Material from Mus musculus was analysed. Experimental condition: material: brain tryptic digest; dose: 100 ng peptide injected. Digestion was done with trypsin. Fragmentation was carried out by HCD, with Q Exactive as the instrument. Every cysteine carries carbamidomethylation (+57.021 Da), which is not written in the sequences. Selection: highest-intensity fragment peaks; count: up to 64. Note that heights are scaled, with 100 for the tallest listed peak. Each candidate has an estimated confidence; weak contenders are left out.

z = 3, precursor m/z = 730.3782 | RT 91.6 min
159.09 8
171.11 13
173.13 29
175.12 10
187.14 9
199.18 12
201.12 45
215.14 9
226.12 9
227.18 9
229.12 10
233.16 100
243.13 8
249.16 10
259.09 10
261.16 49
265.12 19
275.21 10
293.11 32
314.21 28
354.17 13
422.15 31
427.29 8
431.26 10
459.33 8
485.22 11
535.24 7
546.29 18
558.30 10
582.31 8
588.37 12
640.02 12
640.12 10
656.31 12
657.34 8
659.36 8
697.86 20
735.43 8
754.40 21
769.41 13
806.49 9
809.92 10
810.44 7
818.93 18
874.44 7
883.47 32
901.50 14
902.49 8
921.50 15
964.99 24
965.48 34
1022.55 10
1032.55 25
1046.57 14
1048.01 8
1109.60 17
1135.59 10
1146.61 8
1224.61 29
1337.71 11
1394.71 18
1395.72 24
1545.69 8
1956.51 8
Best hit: FLYEELGLDSTDAFEALKK - 99%
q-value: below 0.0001
Species: Mus musculus
Neutral mass: 2188.113 Da
Annotation: 171.11 is internal LG; 201.12 is internal LD-CO; 215.14 is internal EL-CO; 229.12 is internal LD; 233.16 is a2; 243.13 is internal EL; 259.09 is internal EE; 261.16 is b2; 265.12 is internal YE-CO; 275.21 is y2; 293.11 is internal YE; 422.15 is internal YEE; 459.33 is y4; 535.24 is internal LYEE; 546.29 is y10-H2O++; 588.37 is y5; 697.86 is y13++; 735.43 is y6; 754.40 is y14++; 806.49 is y7; 809.92 is y15-H2O++; 818.93 is y15++; 874.44 is y16-H2O++; 921.50 is y8; 964.99 is y17++; 965.48 is b8; 1022.55 is y9; 1109.60 is y10; 1224.61 is y11; 1337.71 is y12; 1394.71 is y13; 1395.72 is y13 isotope